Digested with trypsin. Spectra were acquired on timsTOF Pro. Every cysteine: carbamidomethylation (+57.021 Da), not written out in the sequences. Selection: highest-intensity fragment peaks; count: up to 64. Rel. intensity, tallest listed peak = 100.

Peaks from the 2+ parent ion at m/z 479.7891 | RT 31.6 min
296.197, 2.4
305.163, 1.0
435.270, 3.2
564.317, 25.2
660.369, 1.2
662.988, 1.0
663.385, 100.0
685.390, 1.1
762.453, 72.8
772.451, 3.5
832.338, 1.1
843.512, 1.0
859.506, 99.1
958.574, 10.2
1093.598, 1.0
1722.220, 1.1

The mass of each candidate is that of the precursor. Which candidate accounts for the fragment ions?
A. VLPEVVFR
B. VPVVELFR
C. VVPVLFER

B
Number of matched b and y ions: 1 for A, 6 for B and 4 for C.

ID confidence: 99%
Annotation:
ion	m/z
y3	435.270
y4	564.317
y5	663.385
y6	762.453
y7	859.506
b3	296.197
y2-NH3	305.163
parent	958.574
int. PVVELF	685.390